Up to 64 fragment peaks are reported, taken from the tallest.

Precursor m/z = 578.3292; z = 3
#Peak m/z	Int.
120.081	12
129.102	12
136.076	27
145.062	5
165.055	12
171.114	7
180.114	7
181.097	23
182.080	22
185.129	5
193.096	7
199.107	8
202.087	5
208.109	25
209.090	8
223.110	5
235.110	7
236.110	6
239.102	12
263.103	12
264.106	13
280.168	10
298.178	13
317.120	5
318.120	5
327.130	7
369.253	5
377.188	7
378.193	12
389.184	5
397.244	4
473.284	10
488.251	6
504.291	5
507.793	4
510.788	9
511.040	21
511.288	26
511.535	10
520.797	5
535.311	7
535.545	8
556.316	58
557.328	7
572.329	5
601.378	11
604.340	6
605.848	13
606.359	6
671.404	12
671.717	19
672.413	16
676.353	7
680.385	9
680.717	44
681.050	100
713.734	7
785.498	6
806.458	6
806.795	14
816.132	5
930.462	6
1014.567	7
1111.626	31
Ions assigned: y4 at 473.284; y5 at 601.378; y6 at 672.413; y7 at 785.498; y10 at 1014.567; y10++ at 507.793; y11 at 1111.626; y11++ at 556.316; y12++ at 605.848; b14++ at 680.385; b2-H2O at 208.109; b2-NH3 at 209.090; b6-H2O at 604.340; b10-H2O at 930.462; p-H2O+++ at 572.329; PTV-H2O internal at 280.168; PTV internal at 298.178; PGGD internal at 327.130; PTVV internal at 397.244; y12++ isotope at 606.359
Peptide call: QPPTVVPGGDLAKVQRA - near certain
Chemical formula: C76H129N23O23 | Calculated monoisotopic mass: 1731.9632 Da | Matched intensity: 31% | Bonds covered: 8 of 16 | Measured neutral mass: 1731.966 Da | Residues whose order the peaks leave open: Q1-V5, G8-D10, Q15-A17

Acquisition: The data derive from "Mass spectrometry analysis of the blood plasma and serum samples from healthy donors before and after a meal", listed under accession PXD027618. Organism(s): Homo sapiens. These are peptides measured without any protease digest. Instrument of acquisition: Q Exactive HF.